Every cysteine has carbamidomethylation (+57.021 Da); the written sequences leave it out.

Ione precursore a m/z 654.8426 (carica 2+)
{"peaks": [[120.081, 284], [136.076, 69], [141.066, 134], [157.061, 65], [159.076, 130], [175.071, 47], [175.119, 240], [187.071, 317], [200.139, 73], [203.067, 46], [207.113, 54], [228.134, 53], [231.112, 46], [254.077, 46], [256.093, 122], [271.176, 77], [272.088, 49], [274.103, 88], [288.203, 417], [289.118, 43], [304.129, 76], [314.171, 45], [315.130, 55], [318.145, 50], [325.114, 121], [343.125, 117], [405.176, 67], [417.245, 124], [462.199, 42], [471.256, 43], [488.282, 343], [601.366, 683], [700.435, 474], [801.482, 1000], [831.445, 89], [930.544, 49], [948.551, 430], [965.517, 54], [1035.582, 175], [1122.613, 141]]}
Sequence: ADSSFTVLAELR (confidence 99%)
Modified residues: none
Precursor error: -1.1 ppm
Explained intensity: 83%
Cleavages seen: 10 of 11
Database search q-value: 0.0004
Protein: Mucin-5B (MUC5B, Q9HC84)
Position in protein: 456-467
Observed mass: 1307.671 Da
Cleavage: one end was not made by the enzyme
Stretches of unproven order: A1-D2
Labelled peaks: 801.48 y7; 601.37 y5; 700.44 y6; 948.55 y8; 288.20 y2; 488.28 y4; 187.07 b2; 120.08 immonium F; 175.12 y1; 1035.58 y9; 1122.61 y10; 159.08 a2; 417.25 y3; 256.09 b3-H2O; 343.13 b4-H2O; 274.10 b3; 271.18 y2-NH3; 157.06 internal SS-H2O; 930.54 y8-H2O; 175.07 internal SS; 203.07 internal DS; 314.17 internal LAE; 471.26 y4-NH3

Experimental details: Organism: Homo sapiens. The study asks whether elexacaftor/tezacaftor/ivacaftor (ETI) modulator therapy shifts the cystic fibrosis sputum proteome toward health. Sputum from people with cystic fibrosis was sampled before and after starting ETI and compared with sputum from healthy volunteers and with repeat samples from patients not eligible for ETI, using label-free proteomics. Sputum solubilised with DTT in PBS, centrifuged; RapiGest, iodoacetamide alkylation, trypsin digestion, Evotip C18 desalting; label-free nano-LC-MS/MS on Q Exactive HF, 35 min gradient, data-dependent top-16 HCD, positive mode. Sample conditions: material: sputum. Enzyme: trypsin. Instrument = Q Exactive HF.